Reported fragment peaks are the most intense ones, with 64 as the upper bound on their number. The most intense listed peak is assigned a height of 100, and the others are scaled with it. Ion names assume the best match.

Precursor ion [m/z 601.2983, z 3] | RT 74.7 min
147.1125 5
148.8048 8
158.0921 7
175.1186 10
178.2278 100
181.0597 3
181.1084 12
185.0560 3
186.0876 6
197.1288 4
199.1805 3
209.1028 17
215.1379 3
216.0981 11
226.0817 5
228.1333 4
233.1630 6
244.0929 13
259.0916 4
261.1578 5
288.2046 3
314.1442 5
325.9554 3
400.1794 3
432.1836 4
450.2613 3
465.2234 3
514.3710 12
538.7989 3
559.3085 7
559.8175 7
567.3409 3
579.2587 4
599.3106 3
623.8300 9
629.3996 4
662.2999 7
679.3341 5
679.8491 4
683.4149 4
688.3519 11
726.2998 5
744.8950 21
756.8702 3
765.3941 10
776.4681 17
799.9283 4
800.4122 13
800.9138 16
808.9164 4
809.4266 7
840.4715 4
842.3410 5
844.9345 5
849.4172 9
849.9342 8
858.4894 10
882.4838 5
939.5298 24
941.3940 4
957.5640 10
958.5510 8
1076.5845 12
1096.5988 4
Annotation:
- y1-NH3, 158.09
- y1, 175.12
- a2, 181.11
- int. AGG, 186.09
- b2, 209.10
- y2, 288.20
- b9++, 432.18
- b6, 465.22
- y4, 514.37
- y8++, 538.80
- b7, 579.26
- y5, 629.40
- b8-CH4SO, 662.30
- b8, 726.30
- y6, 776.47
- y7, 939.53
- y8, 1076.58
Peptide call: HAAGGANM(ox)HYFDLLIR
Conf.: very high
Modifications: oxidation on M8; Error: +0.1 ppm; Matched intensity: 27%; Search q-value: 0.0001; Protein: FACT complex subunit SSRP1 (SSRP1, Q05153); Taxon: Arabidopsis thaliana; Observed mass: 1800.873 Da

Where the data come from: Species of origin: Arabidopsis thaliana. Sample details: strain: Col-0; method: IP-MS, 140 min gradient, Orbitrap. Enzymatic digestion was performed using trypsin. Fragmentation mode: HCD.